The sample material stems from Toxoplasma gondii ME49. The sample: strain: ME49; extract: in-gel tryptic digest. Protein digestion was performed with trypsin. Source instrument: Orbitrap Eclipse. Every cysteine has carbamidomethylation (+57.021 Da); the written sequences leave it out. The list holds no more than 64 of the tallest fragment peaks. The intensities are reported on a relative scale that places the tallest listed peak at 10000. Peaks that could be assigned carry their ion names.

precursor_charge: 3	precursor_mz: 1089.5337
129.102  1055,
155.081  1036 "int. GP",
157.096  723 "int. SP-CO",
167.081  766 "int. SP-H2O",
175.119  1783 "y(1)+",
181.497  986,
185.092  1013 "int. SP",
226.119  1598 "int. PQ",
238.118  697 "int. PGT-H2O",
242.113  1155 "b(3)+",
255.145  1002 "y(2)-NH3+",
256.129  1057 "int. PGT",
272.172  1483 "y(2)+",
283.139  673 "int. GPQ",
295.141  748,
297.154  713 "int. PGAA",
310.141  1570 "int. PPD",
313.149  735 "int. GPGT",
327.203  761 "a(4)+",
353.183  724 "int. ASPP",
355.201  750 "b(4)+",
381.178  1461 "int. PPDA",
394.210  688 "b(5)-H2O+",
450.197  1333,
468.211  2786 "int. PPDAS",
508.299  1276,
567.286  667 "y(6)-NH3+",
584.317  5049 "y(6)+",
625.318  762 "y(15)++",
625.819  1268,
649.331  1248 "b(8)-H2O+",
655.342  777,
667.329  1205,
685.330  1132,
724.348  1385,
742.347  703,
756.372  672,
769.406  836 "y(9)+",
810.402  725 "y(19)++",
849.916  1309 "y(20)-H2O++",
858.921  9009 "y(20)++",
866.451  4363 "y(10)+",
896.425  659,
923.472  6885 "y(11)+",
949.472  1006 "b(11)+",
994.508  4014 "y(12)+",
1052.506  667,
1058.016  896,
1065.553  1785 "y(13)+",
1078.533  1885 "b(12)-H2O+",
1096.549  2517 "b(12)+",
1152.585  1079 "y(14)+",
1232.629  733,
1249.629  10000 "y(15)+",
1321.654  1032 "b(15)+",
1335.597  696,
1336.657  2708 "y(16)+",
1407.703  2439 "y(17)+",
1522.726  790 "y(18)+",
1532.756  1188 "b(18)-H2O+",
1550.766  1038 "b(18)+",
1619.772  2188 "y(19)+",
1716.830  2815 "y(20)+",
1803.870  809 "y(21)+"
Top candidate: SGPLGPGTGPQFPGAAASPPDASPSAAGPGGAPGGTPR, 0.99
Mods: none; Calculated mass: 3265.5752 Da; Mass error: +1.2 ppm; Share of listed intensity explained: 85%; Bond coverage: 21 of 37; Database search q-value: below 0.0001; Species: Toxoplasma gondii